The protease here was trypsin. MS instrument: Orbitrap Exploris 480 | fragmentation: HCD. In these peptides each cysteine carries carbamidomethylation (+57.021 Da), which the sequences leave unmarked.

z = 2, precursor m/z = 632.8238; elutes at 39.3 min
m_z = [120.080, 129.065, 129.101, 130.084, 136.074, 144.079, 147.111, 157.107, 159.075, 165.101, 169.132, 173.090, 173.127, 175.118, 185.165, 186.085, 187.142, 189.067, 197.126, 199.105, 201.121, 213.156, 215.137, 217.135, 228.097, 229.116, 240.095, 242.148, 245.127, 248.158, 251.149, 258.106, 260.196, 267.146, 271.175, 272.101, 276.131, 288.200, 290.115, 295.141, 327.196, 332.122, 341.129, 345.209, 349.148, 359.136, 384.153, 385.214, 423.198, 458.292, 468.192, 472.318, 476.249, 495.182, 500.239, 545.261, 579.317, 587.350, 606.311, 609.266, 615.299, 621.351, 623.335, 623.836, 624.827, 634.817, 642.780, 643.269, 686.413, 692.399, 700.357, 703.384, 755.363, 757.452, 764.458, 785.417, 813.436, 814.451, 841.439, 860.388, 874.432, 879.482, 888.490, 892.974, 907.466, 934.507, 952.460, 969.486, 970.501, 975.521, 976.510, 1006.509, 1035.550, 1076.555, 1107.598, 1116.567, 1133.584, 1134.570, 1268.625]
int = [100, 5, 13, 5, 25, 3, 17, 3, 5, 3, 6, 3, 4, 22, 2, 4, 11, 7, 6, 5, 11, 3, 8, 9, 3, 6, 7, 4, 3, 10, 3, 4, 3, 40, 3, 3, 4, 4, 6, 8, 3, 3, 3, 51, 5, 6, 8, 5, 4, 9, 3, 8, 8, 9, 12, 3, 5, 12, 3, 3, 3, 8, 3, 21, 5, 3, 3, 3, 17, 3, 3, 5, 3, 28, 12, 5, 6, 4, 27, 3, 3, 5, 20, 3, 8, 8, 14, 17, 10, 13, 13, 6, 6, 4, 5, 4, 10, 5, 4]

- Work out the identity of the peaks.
  m/z 157.11: y1-18
m/z 175.12: y1
m/z 189.07: b2
m/z 271.18: y2-17
m/z 272.10: b3-18
m/z 288.20: y2
m/z 290.12: b3
m/z 359.14: b4-18
m/z 472.32: y4
m/z 587.35: y5
m/z 686.41: y6
m/z 757.45: y7
m/z 888.49: y8
m/z 975.52: y9
m/z 1076.56: y10
m/z 1116.57: y11-17
m/z 1133.58: y11

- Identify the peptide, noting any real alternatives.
  MGTSMAVDIALR
Confidence: almost certain, 99%
Further peaks fit a co-eluting peptide: RLDDSLLYLR [z=2] - b3 385.21, b4 500.24, b6 700.36, y6 764.46, b7 813.44, y7 879.48, y9 1107.60